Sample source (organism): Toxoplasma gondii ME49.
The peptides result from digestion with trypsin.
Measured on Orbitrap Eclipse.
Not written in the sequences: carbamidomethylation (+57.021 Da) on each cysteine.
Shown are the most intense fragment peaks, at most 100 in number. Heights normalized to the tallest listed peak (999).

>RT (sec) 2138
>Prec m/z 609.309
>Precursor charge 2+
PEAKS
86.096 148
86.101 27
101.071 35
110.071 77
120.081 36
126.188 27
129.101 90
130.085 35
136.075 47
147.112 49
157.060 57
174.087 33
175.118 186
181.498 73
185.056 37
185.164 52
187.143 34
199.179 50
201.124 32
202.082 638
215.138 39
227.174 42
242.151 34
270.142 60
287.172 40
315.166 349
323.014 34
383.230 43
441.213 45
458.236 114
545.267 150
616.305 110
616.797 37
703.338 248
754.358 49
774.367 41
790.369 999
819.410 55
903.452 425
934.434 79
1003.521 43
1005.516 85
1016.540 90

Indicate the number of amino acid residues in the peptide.
It contains 12 residues.

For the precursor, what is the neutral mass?
1216.603 Da; that is (m/z − 1.00728) times 2.

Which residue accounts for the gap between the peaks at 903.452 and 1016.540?
The peaks are 113.088 apart, matching leucine or isoleucine (L/I) with residue mass 113.084.

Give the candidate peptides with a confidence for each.
SNLLSSASPADR
Assignment confidence: 99%
Not ruled out: -

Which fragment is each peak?
- 86.096: L/I immonium
- 174.087: a2
- 175.118: y1
- 185.056: b2-NH3
- 199.179: LL-CO internal
- 201.124: LS internal
- 202.082: b2
- 227.174: LL internal
- 287.172: a3
- 315.166: b3
- 441.213: y4-NH3
- 458.236: y4
- 545.267: y5
- 616.305: y6
- 703.338: y7
- 790.369: y8
- 903.452: y9
- 1016.540: y10

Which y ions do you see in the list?
y1, y4, y5, y6, y7, y8, y9 and y10.

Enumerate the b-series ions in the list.
b2 and b3.

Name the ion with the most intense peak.
The signal at m/z 790.369 is annotated y8: the last 8 residues (SSASPADR), charge 1+.

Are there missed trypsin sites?
None present.